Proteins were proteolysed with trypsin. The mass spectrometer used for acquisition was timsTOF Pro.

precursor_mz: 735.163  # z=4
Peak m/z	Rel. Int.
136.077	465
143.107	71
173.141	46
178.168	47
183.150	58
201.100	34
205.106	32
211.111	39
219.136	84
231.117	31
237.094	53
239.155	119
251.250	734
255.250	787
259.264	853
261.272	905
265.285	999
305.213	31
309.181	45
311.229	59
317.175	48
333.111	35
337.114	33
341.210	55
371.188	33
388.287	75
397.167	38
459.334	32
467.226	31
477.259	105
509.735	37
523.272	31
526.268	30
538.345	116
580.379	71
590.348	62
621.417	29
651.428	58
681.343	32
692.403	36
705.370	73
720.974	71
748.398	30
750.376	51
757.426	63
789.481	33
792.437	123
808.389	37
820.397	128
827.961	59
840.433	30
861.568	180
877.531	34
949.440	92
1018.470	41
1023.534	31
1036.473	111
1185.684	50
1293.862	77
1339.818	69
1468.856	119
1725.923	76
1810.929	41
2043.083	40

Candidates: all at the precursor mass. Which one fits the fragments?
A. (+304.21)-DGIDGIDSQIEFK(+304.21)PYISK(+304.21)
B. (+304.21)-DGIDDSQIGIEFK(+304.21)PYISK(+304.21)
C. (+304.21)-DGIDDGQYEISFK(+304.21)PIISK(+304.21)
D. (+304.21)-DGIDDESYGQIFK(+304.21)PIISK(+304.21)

D fits best. The number of matched b and y ions is 5 for A, 6 for B, 9 for C and 12 for D.

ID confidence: 99%
Identified fragments: imm(Y) (136.077), tag ion (305.213), b2 (477.259), y2 (538.345), y10+++ (580.379), b3 (590.348), y3 (651.428), b4 (705.370), y7++ (720.974), b5 (820.397), y5 (861.568), b6 (949.440), b7-H2O (1018.470), b7 (1036.473), y6 (1293.862)